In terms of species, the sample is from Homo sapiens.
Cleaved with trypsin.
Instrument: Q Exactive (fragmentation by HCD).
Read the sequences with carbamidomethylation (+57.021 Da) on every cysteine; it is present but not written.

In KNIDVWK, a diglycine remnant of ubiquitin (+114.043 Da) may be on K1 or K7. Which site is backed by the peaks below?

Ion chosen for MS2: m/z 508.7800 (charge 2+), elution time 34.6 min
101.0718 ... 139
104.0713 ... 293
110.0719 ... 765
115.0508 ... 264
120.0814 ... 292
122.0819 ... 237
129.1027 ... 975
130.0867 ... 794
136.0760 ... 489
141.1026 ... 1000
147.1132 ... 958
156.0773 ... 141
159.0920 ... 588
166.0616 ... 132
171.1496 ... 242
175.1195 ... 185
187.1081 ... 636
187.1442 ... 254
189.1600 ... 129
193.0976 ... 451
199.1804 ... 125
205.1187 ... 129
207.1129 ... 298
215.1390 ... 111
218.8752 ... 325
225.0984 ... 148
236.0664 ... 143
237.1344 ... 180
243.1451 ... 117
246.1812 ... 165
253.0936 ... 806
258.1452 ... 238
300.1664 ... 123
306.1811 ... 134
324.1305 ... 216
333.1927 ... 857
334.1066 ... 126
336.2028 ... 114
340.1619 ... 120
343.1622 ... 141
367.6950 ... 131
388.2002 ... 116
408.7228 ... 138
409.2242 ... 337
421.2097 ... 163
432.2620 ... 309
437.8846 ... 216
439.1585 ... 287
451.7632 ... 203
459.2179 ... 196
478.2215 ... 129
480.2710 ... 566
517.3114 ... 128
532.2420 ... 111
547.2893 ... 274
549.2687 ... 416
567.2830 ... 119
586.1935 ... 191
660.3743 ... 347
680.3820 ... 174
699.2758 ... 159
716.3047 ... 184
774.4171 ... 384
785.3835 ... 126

Ion evidence (y1 at 147.1132, y2 at 333.1927 and y5 at 660.3743) fits K1, not K7. The modification is placed on K1, which gives K(gg)NIDVWK.

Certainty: 99%
Peak labels: {"y1": 147.1132, "y2": 333.1927, "y3": 432.2620, "y4": 547.2893, "y5": 660.3743, "y6": 774.4171, "y1-H2O": 129.1027, "y1-NH3": 130.0867, "b2-NH3": 340.1619, "internal NID": 343.1622, "Imm-W": 159.0920}